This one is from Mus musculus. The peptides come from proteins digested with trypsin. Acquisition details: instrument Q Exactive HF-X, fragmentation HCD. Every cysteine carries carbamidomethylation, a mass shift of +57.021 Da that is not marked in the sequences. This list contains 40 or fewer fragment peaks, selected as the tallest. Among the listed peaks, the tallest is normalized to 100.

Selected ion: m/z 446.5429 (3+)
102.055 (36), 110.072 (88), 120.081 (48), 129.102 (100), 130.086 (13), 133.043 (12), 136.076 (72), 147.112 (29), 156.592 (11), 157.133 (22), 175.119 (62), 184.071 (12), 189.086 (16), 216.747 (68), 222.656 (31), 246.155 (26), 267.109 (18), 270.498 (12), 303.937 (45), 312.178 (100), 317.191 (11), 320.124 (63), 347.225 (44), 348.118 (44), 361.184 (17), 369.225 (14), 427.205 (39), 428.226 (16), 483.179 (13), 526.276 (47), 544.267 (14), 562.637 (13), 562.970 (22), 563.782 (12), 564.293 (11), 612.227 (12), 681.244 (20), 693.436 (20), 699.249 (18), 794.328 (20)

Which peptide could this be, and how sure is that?
DTHEESLVDHR (prob. 99%)

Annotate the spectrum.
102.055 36 immonium E
110.072 88 immonium H
120.081 48 unassigned
129.102 100 unassigned
130.086 13 unassigned
133.043 12 unassigned
136.076 72 unassigned
147.112 29 unassigned
156.592 11 y2²⁺
157.133 22 unassigned
175.119 62 y1
184.071 12 unassigned
189.086 16 a2
216.747 68 unassigned
222.656 31 unassigned
246.155 26 unassigned
267.109 18 unassigned
270.498 12 unassigned
303.937 45 unassigned
312.178 100 y2
317.191 11 unassigned
320.124 63 unassigned
347.225 44 unassigned
348.118 44 unassigned
361.184 17 unassigned
369.225 14 unassigned
427.205 39 y3
428.226 16 y7²⁺
483.179 13 b4
526.276 47 y4
544.267 14 unassigned
562.637 13 unassigned
562.970 22 unassigned
563.782 12 unassigned
564.293 11 unassigned
612.227 12 b5
681.244 20 b6-H2O
693.436 20 unassigned
699.249 18 unassigned
794.328 20 b7-H2O